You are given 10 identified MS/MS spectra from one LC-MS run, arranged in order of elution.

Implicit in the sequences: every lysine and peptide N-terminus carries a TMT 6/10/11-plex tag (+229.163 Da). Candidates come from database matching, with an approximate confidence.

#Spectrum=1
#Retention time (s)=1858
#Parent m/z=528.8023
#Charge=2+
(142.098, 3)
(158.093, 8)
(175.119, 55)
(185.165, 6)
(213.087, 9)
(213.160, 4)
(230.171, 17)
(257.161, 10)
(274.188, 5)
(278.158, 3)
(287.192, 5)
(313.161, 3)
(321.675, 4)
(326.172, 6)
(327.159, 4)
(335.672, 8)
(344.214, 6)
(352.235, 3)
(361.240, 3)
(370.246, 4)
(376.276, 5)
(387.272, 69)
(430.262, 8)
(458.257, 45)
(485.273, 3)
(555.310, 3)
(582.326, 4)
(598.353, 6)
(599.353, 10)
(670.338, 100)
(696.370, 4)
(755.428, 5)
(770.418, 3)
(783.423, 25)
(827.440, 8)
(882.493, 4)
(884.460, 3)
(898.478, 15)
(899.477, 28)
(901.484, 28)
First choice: GGNPDLVR
Estimated probability: 0.99
Molecular formula: C42[13C]4H78N13[15N]O14 | Cleavages seen: 7 of 7 | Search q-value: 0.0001 | Species: Drosophila melanogaster | Measured neutral mass: 1055.590 Da
Marked peaks: y1 (175.119); y2 (274.188); y3 (387.272); y5 (599.353); y7 (770.418); b1 (287.192); b2 (344.214); b3 (458.257); b4 (555.310); b5 (670.338); b6 (783.423); b7 (882.493); y1-NH3 (158.093); y2-NH3 (257.161); y3-NH3 (370.246); y4-NH3 (485.273); y5-NH3 (582.326); y6-NH3 (696.370); a3 (430.262); a6 (755.428); internal-LV-CO (185.165); internal-PD (213.087); internal-LV (213.160); internal-PDL (326.172); intact tag (230.171)

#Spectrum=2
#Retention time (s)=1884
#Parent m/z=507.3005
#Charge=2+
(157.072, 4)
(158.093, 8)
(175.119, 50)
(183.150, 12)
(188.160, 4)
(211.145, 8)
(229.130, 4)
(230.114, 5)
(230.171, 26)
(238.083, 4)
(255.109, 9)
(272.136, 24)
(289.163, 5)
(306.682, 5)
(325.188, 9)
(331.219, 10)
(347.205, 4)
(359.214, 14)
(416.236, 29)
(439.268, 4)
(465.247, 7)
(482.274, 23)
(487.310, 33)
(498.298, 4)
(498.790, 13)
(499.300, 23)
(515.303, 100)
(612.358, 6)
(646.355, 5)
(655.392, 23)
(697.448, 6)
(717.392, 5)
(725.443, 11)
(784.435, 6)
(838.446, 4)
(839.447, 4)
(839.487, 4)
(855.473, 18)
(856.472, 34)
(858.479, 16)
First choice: EGVPINR
Estimated probability: 0.99
Molecular formula: C41[13C]4H77N12[15N]O13 | Cleavages seen: 6 of 6 | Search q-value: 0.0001 | Measured neutral mass: 1012.586 Da
Marked peaks: y1 (175.119); y2 (289.163); y4 (499.300); y6 (655.392); b1 (359.214); b2 (416.236); b3 (515.303); b4 (612.358); b5 (725.443); b6 (839.487); y1-NH3 (158.093); y2-NH3 (272.136); y4-NH3 (482.274); a1 (331.219); a3 (487.310); a5 (697.448); precursor-H2O^2 (498.298); precursor-NH3^2 (498.790); internal-PI-CO (183.150); internal-PI (211.145); internal-PIN (325.188); intact tag (230.171)

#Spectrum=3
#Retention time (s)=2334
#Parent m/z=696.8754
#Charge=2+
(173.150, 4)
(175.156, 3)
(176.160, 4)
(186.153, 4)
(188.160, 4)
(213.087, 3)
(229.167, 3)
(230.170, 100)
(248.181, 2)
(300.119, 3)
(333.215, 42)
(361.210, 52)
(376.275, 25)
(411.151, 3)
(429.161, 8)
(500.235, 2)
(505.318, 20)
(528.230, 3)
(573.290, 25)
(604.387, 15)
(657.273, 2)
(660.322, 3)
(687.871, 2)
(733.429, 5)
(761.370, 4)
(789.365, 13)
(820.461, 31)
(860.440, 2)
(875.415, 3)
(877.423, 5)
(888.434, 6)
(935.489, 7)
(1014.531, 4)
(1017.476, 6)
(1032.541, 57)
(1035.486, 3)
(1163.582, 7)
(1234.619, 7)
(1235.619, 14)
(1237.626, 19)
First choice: MPDSEVEK
Estimated probability: 0.99
Molecular formula: C54[13C]8H103N11[15N]2O20S | Cleavages seen: 7 of 7 | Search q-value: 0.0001 | Species: Drosophila melanogaster | Measured neutral mass: 1391.736 Da
Marked peaks: y1 (376.275); y2 (505.318); y3 (604.387); y4 (733.429); y5 (820.461); y6 (935.489); y7 (1032.541); b1 (361.210); b3 (573.290); b4 (660.322); b5 (789.365); b6 (888.434); b7 (1017.476); y7-H2O (1014.531); a1 (333.215); a5 (761.370); a6 (860.440); precursor-H2O^2 (687.871); internal-PD (213.087); internal-PDS (300.119); internal-PDSE (429.161); internal-PDSEV (528.230); internal-PDSEVE (657.273); intact tag (230.170)

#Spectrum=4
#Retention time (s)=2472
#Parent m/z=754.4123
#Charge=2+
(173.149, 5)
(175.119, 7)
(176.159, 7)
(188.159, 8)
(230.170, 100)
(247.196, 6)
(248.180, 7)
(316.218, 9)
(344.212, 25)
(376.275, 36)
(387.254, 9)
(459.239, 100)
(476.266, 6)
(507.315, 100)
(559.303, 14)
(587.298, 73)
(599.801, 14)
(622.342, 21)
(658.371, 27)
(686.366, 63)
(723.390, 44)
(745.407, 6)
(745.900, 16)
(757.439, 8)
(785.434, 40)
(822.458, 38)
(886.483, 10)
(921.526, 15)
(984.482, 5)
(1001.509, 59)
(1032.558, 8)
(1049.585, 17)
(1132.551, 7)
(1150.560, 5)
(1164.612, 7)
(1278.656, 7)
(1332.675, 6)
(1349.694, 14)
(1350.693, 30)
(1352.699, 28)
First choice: NDQVVTDMK
Estimated probability: 0.99
Molecular formula: C58[13C]8H112N14[15N]2O21S | Cleavages seen: 8 of 8 | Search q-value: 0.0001 | Measured neutral mass: 1506.810 Da
Marked peaks: y1 (376.275); y2 (507.315); y3 (622.342); y4 (723.390); y5 (822.458); y6 (921.526); y7 (1049.585); y8 (1164.612); b1 (344.212); b2 (459.239); b3 (587.298); b4 (686.366); b5 (785.434); b6 (886.483); b7 (1001.509); b8 (1132.551); y7-NH3 (1032.558); b7-NH3 (984.482); a1 (316.218); a3 (559.303); a4 (658.371); a5 (757.439); precursor-H2O^2 (745.407); precursor-NH3^2 (745.900); intact tag (230.170)

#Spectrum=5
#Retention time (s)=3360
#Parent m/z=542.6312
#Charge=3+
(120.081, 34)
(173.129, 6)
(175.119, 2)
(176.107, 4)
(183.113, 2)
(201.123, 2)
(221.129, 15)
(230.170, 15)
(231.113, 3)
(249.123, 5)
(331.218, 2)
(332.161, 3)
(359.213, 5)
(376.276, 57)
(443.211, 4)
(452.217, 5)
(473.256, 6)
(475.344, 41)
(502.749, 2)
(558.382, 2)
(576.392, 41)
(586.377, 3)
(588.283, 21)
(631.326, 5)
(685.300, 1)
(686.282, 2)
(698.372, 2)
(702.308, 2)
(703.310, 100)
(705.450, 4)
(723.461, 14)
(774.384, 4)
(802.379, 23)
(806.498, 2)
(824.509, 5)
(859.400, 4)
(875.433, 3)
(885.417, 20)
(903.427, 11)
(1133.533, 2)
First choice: ENDDVTFTVK
Estimated probability: 0.99
Molecular formula: C66[13C]8H118N14[15N]2O24 | Cleavages seen: 9 of 9 | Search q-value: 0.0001 | Species: Drosophila melanogaster | Measured neutral mass: 1624.872 Da
Marked peaks: y1 (376.276); y2 (475.344); y3 (576.392); y4 (723.461); y5 (824.509); b1 (359.213); b2 (473.256); b3 (588.283); b4 (703.310); b5 (802.379); b6 (903.427); y3-H2O (558.382); y4-H2O (705.450); y5-H2O (806.498); b4-H2O (685.300); b4-NH3 (686.282); b6-H2O (885.417); b8-H2O (1133.533); a1 (331.218); a5 (774.384); a6 (875.433); internal-VT-CO (173.129); internal-VT-H2O (183.113); internal-VT (201.123); internal-TF-CO (221.129); internal-TF-H2O (231.113); internal-TF (249.123); imm F (120.081); intact tag (230.170)

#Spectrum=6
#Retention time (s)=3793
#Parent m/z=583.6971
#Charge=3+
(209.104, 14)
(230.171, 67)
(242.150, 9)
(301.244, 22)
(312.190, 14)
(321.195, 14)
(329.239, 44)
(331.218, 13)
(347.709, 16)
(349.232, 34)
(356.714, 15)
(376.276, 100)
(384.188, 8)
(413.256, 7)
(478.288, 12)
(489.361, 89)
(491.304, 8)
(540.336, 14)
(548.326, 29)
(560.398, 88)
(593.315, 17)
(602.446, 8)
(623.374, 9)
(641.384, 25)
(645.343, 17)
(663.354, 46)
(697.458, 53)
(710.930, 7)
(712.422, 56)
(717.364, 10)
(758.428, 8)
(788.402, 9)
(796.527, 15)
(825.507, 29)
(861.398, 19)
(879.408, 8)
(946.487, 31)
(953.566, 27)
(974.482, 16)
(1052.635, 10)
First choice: VPNTALQVHALK
Estimated probability: 0.99
Molecular formula: C74[13C]8H139N19[15N]2O20 | Cleavages seen: 10 of 11 | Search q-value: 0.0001 | Species: Drosophila melanogaster | Measured neutral mass: 1748.069 Da
Marked peaks: y1 (376.276); y2 (489.361); y3 (560.398); y4 (697.458); y4^2 (349.232); y5 (796.527); y11^2 (710.930); b1 (329.239); b3 (540.336); b4 (641.384); b5 (712.422); b6 (825.507); b7 (953.566); b8 (1052.635); b4-H2O (623.374); a1 (301.244); internal-HA (209.104); internal-LQ (242.150); internal-PNTA (384.188); intact tag (230.171)

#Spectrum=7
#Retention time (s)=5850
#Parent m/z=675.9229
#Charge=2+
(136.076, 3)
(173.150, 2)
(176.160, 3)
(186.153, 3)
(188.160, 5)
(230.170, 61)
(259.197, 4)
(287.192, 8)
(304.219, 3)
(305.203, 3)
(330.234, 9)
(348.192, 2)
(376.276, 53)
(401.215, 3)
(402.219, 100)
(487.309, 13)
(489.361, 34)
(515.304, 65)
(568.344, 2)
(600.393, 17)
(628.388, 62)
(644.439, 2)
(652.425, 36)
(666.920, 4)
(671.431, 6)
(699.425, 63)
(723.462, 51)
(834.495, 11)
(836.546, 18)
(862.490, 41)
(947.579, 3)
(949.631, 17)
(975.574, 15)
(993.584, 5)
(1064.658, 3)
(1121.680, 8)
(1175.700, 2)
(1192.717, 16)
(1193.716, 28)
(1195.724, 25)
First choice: GDLIAYLK
Estimated probability: 0.99
Molecular formula: C58[13C]8H109N11[15N]2O16 | Cleavages seen: 7 of 7 | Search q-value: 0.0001 | Species: Drosophila melanogaster | Measured neutral mass: 1349.831 Da
Marked peaks: y1 (376.276); y2 (489.361); y3 (652.425); y4 (723.462); y5 (836.546); y6 (949.631); y7 (1064.658); b1 (287.192); b2 (402.219); b3 (515.304); b4 (628.388); b5 (699.425); b6 (862.490); b7 (975.574); a1 (259.197); a3 (487.309); a4 (600.393); a5 (671.431); a6 (834.495); a7 (947.579); precursor-H2O^2 (666.920); internal-IAY (348.192); imm Y (136.076); intact tag (230.170)

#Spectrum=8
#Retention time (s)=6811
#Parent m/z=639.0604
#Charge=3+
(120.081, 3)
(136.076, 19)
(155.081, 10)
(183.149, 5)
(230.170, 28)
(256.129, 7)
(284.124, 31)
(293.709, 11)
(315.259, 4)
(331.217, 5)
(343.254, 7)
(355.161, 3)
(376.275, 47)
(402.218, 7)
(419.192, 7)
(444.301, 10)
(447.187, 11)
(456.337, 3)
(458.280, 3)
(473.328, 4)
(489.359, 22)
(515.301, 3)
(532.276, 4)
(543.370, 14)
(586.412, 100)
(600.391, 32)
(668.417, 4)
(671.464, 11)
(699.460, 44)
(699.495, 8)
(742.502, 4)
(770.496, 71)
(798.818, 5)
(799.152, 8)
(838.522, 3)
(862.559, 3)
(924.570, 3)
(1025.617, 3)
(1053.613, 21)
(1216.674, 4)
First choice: TLVGVAPGEYLPLK
Estimated probability: 0.99
Molecular formula: C85[13C]8H153N17[15N]2O23 | Cleavages seen: 12 of 13 | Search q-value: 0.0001 | Measured neutral mass: 1914.159 Da
Marked peaks: y1 (376.275); y2 (489.359); y3 (586.412); y3^2 (293.709); y4 (699.495); y5 (862.559); b1 (331.217); b2 (444.301); b3 (543.370); b4 (600.391); b5 (699.460); b6 (770.496); b8 (924.570); b9 (1053.613); b10 (1216.674); a5 (671.464); a6 (742.502); a9 (1025.617); internal-PG (155.081); internal-PGE (284.124); internal-APGE (355.161); internal-PGEY (447.187); imm Y (136.076); intact tag (230.170)

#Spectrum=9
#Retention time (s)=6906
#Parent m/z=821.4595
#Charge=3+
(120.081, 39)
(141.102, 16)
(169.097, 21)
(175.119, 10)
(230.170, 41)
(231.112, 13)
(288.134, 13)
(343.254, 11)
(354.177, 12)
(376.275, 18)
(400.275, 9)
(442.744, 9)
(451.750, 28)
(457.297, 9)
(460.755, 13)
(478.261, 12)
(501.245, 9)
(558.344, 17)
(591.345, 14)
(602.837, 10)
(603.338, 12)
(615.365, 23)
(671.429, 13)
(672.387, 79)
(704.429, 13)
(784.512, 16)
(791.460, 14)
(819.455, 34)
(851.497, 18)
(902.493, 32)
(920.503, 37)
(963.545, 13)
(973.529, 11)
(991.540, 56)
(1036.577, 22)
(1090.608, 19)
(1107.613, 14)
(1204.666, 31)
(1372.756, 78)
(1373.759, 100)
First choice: GLGTGGFTAVPAPAGQFIITTTR
Estimated probability: 0.99
Molecular formula: C109[13C]4H181N28[15N]O32 | Cleavages seen: 17 of 22 | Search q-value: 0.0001 | Species: Drosophila melanogaster | Measured neutral mass: 2461.357 Da
Marked peaks: y1 (175.119); y4 (478.261); y5 (591.345); y6 (704.429); y7 (851.497); y9 (1036.577); y10 (1107.613); y11 (1204.666); y11^2 (602.837); y13 (1372.756); b2 (400.275); b3 (457.297); b4 (558.344); b5 (615.365); b6 (672.387); b7 (819.455); b8 (920.503); b9 (991.540); b10 (1090.608); b8-H2O (902.493); b9-H2O (973.529); a7 (791.460); a9 (963.545); internal-PA-CO (141.102); internal-PA (169.097); internal-PAGQ (354.177); internal-PAGQF (501.245); imm F (120.081); intact tag (230.170); y11^2+i (603.338); y13+i (1373.759)

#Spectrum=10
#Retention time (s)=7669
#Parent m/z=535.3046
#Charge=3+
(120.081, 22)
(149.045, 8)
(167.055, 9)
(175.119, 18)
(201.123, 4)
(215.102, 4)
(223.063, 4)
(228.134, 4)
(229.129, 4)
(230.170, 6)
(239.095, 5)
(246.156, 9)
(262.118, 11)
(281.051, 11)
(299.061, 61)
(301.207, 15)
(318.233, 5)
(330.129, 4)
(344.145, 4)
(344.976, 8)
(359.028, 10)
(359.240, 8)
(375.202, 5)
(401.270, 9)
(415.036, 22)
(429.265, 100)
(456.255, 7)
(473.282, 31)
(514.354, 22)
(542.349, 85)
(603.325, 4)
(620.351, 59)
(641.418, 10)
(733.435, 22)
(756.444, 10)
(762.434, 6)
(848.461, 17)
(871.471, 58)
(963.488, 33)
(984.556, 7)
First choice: AQIVDDLFNLAR
Estimated probability: 0.99
Molecular formula: C69[13C]4H119N18[15N]O21 | Cleavages seen: 11 of 11 | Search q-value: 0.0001 | Species: Drosophila melanogaster | Measured neutral mass: 1602.892 Da
Marked peaks: y1 (175.119); y2 (246.156); y3 (359.240); y4 (473.282); y5 (620.351); y6 (733.435); y7 (848.461); y8 (963.488); b1 (301.207); b2 (429.265); b3 (542.349); b4 (641.418); b5 (756.444); b6 (871.471); b7 (984.556); y2-NH3 (229.129); y4-NH3 (456.255); y5-NH3 (603.325); a2 (401.270); a3 (514.354); internal-VD (215.102); internal-NL (228.134); internal-FN (262.118); internal-VDD (330.129); internal-DDL (344.145); internal-LFN (375.202); imm F (120.081); intact tag (230.170)

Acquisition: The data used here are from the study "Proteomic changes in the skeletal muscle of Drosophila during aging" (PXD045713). The material is from Drosophila melanogaster. Sample details: run type: fraction series; strain: w1118; material: thorax (skeletal muscle), male; mixed conditions: age 1 week and 8 weeks; fraction: 6. Enzyme: trypsin. Acquired on Orbitrap Fusion with HCD.